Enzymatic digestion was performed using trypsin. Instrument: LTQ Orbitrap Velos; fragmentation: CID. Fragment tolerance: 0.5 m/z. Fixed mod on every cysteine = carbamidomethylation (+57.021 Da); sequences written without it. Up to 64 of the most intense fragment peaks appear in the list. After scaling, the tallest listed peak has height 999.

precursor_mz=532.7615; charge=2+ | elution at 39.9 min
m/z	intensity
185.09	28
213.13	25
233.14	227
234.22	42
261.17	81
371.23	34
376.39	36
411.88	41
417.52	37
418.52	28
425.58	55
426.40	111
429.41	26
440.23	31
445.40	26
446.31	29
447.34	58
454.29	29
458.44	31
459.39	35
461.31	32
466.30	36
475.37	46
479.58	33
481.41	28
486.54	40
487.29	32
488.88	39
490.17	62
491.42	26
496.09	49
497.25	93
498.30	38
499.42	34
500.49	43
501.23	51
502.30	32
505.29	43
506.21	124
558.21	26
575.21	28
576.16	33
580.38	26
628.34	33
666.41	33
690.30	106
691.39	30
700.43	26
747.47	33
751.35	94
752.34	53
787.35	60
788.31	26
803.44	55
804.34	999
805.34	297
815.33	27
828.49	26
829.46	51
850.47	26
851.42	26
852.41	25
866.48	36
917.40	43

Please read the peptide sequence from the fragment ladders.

Neutral precursor mass: 1063.508 Da, from m/z 532.7615 at charge 2+.

Start at 19.018 (water plus a proton) and follow the y series from the C-terminus:
y ion 447.34: +428.32 = a gap (residues unknown)
y ion 575.21: +127.87 = K/Q
y ion 690.30: +115.09 = D
y ion 804.34: +114.04 = N
y ion 917.40: +113.06 = L/I
How far from the last y ion to MH+? 147.12 = F

The b series is read from the N-terminus and starts from a proton (1.007):
b2 261.17: +260.16 = a gap that may be E + M, or F + L/I, or L/I + M(+15.99), or P + Y (this step gives no order)
b4 490.17: +229.00 = a gap that may be D + N, or K/Q + T (this step gives no order)

Together the steps give FLND(K/Q)<428.32>, with each open stretch written as its mass. Read L as L or I.

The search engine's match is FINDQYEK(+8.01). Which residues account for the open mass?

The gap of 428.32 is YEK(+8.01), calculated 428.215.
Total: 1063.507 Da calculated, 1063.508 Da from the precursor.

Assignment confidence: 0.99
Matched peaks: {"233.14": "a2", "261.17": "b2", "447.34": "y3", "490.17": "b4", "558.21": "y4-NH3", "575.21": "y4", "690.30": "y5", "691.39": "y5 13C", "787.35": "y6-NH3", "788.31": "y6-NH3 13C", "804.34": "y6", "805.34": "y6 13C", "917.40": "y7"}